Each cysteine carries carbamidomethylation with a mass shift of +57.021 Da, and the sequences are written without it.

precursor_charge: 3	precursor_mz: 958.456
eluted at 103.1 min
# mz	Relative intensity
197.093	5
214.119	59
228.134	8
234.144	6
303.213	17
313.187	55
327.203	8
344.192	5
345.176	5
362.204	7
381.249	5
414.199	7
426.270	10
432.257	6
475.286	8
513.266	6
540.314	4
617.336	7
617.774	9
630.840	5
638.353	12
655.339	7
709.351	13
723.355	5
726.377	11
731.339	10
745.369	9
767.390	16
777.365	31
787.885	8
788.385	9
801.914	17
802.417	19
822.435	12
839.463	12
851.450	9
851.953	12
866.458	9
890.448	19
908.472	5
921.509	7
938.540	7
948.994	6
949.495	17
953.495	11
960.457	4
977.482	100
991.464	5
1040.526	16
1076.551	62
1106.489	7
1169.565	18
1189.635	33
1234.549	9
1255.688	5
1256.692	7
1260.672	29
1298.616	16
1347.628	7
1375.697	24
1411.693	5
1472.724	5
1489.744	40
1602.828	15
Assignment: LGFYSQHSADQLNLEESSVEYLQSK picked at isotope +1 (confidence 85%)
Molecular formula: C126H190N32O45; Calculated mass: 2871.3563 Da; Explained intensity: 21%; Protein: ATP-binding cassette sub-family F member 1 (NEMVEDRAFT_v1g172449, A7SNE4); Position in protein: 414-438; Observed mass: 2872.346 Da (M+1 peak); Residues the ladder does not order: L1-A9, S24-K25
Annotation: y_2 234.144, y_3 362.204, y_4 475.286, y_5 638.353, y_6 767.390, y_7 866.458, y_8 953.495, y_9 1040.526, y_10 1169.565, y_11 1298.616, y_12 1411.693, b_9 991.464, b_10 1106.489, b_11 1234.549, b_11++ 617.774, b_12 1347.628, b_13++ 731.339, b_14++ 787.885, y_3-H2O 344.192, y_3-NH3 345.176, b_14++ isotope 788.385

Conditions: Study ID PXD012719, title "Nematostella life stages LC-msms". This sample is of Nematostella vectensis origin. Protease: trypsin. Setup: Q Exactive, HCD.